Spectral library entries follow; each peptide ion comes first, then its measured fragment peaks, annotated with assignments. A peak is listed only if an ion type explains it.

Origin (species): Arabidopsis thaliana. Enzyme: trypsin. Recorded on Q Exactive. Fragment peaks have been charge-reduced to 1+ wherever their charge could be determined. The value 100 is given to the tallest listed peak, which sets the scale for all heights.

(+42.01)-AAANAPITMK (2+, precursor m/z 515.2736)
129.10	8	y_1-H2O
130.09	5	y_1-NH3
143.08	10	internal-AA
147.11	13	y_1
157.10	3	a_2
158.09	5	internal-AN-CO
183.15	6	internal-PI-CO
185.09	100	b_2
186.09	13	internal-AN
187.14	2	internal-IT-CO
211.14	6	internal-PI
215.14	2	internal-IT
228.13	10	a_3
256.12	42	b_3
278.15	8	y_2
283.14	3	internal-NAP
294.18	9	internal-PIT-H2O
312.19	10	internal-PIT
328.16	3	internal-AANA
370.17	6	b_4
379.20	41	y_3
383.23	2	internal-APIT
441.21	8	b_5
443.23	4	internal-PITM
492.28	8	y_4
571.32	2	y_5-H2O
589.33	86	y_5
660.37	44	y_6
757.38	15	y_7-NH3
774.41	65	y_7
828.42	10	y_8-NH3
845.45	26	y_8
899.46	3	y_9-NH3
916.48	4	y_9
Match confidence: secure